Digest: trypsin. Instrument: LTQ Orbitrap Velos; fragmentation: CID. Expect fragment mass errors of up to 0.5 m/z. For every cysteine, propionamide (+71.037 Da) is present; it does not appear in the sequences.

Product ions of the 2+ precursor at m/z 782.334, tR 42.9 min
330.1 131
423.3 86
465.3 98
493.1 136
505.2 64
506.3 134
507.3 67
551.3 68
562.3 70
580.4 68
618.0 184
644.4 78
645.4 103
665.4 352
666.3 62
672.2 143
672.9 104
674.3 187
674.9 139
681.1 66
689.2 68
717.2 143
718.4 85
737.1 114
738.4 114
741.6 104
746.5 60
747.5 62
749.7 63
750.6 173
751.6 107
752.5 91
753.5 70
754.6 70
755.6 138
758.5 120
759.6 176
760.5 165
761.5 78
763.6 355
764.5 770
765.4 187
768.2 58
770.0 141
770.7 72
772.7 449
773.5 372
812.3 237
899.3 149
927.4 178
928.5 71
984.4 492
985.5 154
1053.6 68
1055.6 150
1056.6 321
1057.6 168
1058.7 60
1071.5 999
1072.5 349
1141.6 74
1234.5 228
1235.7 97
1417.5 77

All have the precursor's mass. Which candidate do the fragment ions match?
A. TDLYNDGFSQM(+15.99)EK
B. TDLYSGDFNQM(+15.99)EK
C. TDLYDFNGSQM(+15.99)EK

B - TDLYSGDFNQM(+15.99)EK. Ion types: b and y; matched: 10 for A, 17 for B and 11 for C.

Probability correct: 99%
What each peak is: b3 = 330.1; y3 = 423.3; a4 = 465.3; y4 = 551.3; b5-H2O = 562.3; b5 = 580.4; y10^2 = 618.0; y5 = 665.4; y5 M+1 = 666.3; y11^2 = 674.3; y6 = 812.3; b8 = 899.3; y7 = 927.4; y7 M+1 = 928.5; y8 = 984.4; y8 M+1 = 985.5; y9 = 1071.5; y9 M+1 = 1072.5; b10 = 1141.6; y10 = 1234.5; y10 M+1 = 1235.7; b12 = 1417.5